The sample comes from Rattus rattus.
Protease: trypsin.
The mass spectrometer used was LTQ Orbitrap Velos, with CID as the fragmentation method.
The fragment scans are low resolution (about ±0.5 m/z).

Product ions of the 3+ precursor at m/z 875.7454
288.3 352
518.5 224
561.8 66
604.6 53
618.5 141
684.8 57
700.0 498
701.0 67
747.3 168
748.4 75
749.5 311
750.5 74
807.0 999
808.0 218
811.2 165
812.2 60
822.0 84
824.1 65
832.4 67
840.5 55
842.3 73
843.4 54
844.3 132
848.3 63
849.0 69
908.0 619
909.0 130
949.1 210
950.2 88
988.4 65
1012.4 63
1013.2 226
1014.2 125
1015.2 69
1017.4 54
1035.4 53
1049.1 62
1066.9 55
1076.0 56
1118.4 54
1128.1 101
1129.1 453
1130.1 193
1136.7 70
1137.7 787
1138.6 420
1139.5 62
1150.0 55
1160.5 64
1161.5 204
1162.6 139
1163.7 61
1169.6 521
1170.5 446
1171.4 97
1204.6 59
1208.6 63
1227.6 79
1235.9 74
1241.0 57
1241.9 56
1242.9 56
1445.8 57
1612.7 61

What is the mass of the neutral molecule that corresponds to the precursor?
2624.214 Da, where the mass equals 3 times (m/z − 1.00728).

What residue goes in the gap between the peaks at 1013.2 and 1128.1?
Measured gap 114.9 versus residue mass 115.0: a match to aspartate (D).

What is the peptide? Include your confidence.
[iTRAQ8plex]-C[Carbamidomethyl]SVIRDSLYVDSDC[Carbamidomethyl]TM[Oxidation]DIR, 99%

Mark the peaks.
[(288.3, "y_2"), (518.5, "b_6++"), (561.8, "b_7++"), (618.5, "b_8++"), (700.0, "b_9++"), (747.3, "b_4-NH3"), (748.4, "b_4-NH3 iso1"), (749.5, "b_10++"), (807.0, "b_11++"), (811.2, "y_6"), (812.2, "y_6 iso1"), (844.3, "y_14-H2O++"), (908.0, "b_13++"), (1013.2, "y_8"), (1014.2, "y_8 iso1"), (1017.4, "b_6-H2O"), (1035.4, "b_6"), (1128.1, "y_9"), (1160.5, "b_17-H2O++"), (1169.6, "b_17++"), (1612.7, "b_11")]

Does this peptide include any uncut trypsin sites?
Missed after R5; count 1.

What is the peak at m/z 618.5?
m/z: 618.5 | Ion: b_8++ | Description: the first 8 residues (CSVIRDSL), charge 2+

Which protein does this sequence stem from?
Profilin-2 (Pfn2, Q9EPC6, Rattus norvegicus), residues 71 to 89.

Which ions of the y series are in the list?
y2, y6, y8 and y9.